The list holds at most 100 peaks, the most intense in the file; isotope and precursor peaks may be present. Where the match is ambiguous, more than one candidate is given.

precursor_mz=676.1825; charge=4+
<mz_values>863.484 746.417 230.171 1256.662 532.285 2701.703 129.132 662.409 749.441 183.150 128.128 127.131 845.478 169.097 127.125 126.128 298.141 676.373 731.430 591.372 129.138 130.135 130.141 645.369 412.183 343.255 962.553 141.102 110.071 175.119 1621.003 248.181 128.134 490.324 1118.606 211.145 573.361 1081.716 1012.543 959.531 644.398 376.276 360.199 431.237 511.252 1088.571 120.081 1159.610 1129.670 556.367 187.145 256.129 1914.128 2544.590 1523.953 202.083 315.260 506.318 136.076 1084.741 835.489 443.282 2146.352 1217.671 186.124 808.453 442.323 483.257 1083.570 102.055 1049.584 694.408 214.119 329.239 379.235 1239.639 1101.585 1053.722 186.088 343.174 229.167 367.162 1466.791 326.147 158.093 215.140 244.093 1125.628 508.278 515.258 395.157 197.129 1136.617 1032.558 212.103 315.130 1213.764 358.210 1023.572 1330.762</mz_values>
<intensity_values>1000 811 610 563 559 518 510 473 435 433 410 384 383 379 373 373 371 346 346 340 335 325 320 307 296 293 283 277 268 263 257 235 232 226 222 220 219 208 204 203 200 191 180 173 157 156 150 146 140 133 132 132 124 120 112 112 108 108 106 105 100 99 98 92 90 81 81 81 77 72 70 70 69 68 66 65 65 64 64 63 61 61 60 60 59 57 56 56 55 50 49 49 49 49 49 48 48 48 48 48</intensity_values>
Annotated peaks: 376.28 is y_1 | 1084.74 is y_8 | 1523.95 is y_12 | 1621.00 is y_13 | 2146.35 is y_16 | 443.28 is b_3 | 556.37 is b_4 | 1081.72 is b_7 | 1053.72 is a_7 | 2701.70 is p | 230.17 is whole tag | 126.13 is reporter | 127.13 is reporter | 127.13 is reporter | 128.13 is reporter | 128.13 is reporter | 129.13 is reporter | 129.14 is reporter | 130.14 is reporter | 130.14 is reporter
Peptide call: [+229.1629]-AAALPAK[+229.1629]PPNLDAALALLRK[+229.1629]
Certainty: high, 90%
Modifications: a TMT 6/10/11-plex tag on the N-terminus, a TMT 6/10/11-plex tag on K7 and a TMT 6/10/11-plex tag on K20 | Theoretical neutral mass: 2700.6987 Da | Matched intensity: 28% | Organism: Homo sapiens | Residues the ladder does not order: A1-A3, P5-K7, P9-D12, A13-R19

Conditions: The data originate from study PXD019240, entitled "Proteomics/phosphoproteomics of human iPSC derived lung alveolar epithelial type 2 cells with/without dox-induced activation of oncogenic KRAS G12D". The sample analysed here came from Homo sapiens. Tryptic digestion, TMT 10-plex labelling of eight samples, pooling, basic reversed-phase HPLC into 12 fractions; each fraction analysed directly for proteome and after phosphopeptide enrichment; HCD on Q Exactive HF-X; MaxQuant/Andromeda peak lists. Digestion: trypsin. The instrument used was Q Exactive HF-X. Where isotope peaks gave a fragment's charge, it was converted to its singly charged m/z.